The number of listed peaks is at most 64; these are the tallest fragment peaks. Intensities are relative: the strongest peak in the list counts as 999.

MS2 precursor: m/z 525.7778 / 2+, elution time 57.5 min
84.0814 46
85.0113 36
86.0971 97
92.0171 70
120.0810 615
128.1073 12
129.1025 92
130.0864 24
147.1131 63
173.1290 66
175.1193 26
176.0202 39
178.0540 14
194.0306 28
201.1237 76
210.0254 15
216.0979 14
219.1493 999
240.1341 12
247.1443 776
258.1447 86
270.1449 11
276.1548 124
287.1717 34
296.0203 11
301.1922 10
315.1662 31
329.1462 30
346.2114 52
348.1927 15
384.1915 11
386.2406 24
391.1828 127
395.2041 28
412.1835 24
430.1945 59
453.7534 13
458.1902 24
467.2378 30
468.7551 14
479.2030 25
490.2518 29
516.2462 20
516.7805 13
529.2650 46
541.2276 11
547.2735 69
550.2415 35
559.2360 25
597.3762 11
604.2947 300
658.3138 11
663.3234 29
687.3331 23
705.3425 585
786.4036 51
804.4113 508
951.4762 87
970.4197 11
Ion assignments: immonium K-NH3 84.0814 | immonium F 120.0810 | y1-H2O 129.1025 | y1-NH3 130.0864 | y1 147.1131 | int(VT-CO) 173.1290 | int(VT) 201.1237 | int(TGG) 216.0979 | a2 219.1493 | b2 247.1443 | y2-H2O 258.1447 | y2 276.1548 | int(VTGG) 315.1662 | int(GGVD) 329.1462 | b3 346.2114 | int(FVT) 348.1927 | y3 391.1828 | y9-H2O^2 467.2378 | y4 490.2518 | y5-H2O 529.2650 | y5 547.2735 | y6 604.2947 | y7-H2O 687.3331 | y7 705.3425 | y8-H2O 786.4036 | y8 804.4113 | y9 951.4762
Best match: VFVTGGVDEK
P(correct): 0.99
PTMs: none
Molecular formula: C47H75N11O16
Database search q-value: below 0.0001
Protein: ATP-dependent Clp protease proteolytic subunit 2 (clpP2, Q9HYR9)
Measured neutral mass: 1049.541 Da
Order taken from the database: none

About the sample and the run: Source organism: Pseudomonas aeruginosa PAO1. Sample conditions: strain: PAO1; material: cell lysate; medium: iron-starvation medium. The enzyme used for digestion was trypsin. The instrument in this experiment was Q Exactive.